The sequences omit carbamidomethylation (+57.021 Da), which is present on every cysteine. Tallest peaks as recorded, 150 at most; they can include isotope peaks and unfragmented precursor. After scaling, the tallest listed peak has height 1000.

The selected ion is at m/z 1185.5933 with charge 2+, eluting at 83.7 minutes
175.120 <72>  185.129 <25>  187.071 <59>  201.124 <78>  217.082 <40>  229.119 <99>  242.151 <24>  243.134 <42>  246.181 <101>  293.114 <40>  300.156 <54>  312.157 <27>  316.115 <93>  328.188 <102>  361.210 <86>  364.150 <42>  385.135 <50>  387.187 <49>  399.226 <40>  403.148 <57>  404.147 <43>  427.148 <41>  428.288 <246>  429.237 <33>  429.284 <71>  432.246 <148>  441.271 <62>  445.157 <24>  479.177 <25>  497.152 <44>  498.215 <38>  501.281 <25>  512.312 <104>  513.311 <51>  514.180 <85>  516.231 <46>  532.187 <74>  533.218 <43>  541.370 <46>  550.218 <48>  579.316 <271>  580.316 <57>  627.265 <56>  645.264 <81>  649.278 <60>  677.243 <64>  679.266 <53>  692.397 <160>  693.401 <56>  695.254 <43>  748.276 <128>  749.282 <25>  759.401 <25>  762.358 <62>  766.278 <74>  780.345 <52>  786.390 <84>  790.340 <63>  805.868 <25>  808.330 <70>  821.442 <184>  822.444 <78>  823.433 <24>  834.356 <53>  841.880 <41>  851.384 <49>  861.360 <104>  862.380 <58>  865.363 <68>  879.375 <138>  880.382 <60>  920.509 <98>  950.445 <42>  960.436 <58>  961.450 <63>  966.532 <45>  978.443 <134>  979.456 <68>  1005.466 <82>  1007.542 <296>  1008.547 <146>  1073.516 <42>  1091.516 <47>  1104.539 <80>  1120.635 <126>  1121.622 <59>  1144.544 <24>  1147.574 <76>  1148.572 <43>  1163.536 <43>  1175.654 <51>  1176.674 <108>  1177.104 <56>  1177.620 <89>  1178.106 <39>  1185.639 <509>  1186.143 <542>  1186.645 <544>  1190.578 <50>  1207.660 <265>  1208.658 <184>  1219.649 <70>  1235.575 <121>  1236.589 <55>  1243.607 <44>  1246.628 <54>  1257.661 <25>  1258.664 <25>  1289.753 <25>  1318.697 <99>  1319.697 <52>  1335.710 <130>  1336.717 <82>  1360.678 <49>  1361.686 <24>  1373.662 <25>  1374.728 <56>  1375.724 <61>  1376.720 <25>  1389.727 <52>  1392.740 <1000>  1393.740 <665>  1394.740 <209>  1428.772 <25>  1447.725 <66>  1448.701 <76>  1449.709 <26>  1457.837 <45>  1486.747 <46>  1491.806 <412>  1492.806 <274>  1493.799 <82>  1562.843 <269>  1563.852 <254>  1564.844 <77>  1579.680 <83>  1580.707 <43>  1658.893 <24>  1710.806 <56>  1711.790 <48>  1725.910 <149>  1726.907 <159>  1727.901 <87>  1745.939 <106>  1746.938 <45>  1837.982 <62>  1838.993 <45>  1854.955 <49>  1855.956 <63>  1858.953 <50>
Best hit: LSEGEEYAVGQSISVEIFADVK
Match probability: 99%
Could also be: none
Elemental formula: C105H164N24O38
Monoisotopic mass: 2369.1638 Da
Precursor error: +3.5 ppm
Explained intensity: 57%
Backbone bonds with an ion: 18 of 21
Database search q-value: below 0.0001
Protein match: Large ribosomal subunit protein uL3 (rplC, Q7MYF1)
Protein positions: 84-105
Measured neutral mass: 2369.172 Da
Order not fixed by the main ion series: L1-S2, E3-G4, V21-K22
Peak annotations: {"187.071": "int(EG)", "201.124": "b2", "217.082": "int(SE)", "229.119": "int(VE)", "243.134": "int(EI)", "246.181": "y2", "293.114": "int(EY)", "312.157": "b3-H2O", "316.115": "int(EGE)", "361.210": "y3", "364.150": "int(EYA)", "387.187": "b4", "403.148": "int(SEGE)", "429.237": "int(ISVE)", "432.246": "y4", "445.157": "int(EGEE)", "479.177": "int(GEEY)", "498.215": "b5-H2O", "516.231": "b5", "579.316": "y5", "580.316": "y5 iso1", "627.265": "b6-H2O", "692.397": "y6", "693.401": "y6 iso1", "780.345": "a7", "808.330": "b7", "821.442": "y7", "822.444": "y7 iso1", "851.384": "a8", "861.360": "b8-H2O", "879.375": "b8", "880.382": "b8 iso1", "920.509": "y8", "950.445": "a9", "960.436": "b9-H2O", "961.450": "b9-H2O iso1", "978.443": "b9", "979.456": "b9 iso1", "1007.542": "y9", "1008.547": "y9 iso1", "1120.635": "y10", "1121.622": "y10 iso1", "1207.660": "y11", "1208.658": "y11 iso1", "1318.697": "y12-NH3", "1319.697": "y12-NH3 iso1", "1335.710": "y12", "1336.717": "y12 iso1", "1374.728": "y13-H2O", "1375.724": "y13-NH3", "1376.720": "y13-NH3 iso1", "1392.740": "y13", "1393.740": "y13 iso1", "1394.740": "y13 iso2", "1491.806": "y14", "1492.806": "y14 iso1", "1493.799": "y14 iso2", "1562.843": "y15", "1563.852": "y15 iso1", "1564.844": "y15 iso2", "1725.910": "y16", "1726.907": "y16 iso1", "1727.901": "y16 iso2", "1854.955": "y17", "1855.956": "y17 iso1"}

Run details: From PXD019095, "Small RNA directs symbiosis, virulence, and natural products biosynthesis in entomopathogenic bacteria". The sample was taken from Photorhabdus laumondii. The protein sample was treated with trypsin for digestion. The mass spectrometer was Q Exactive.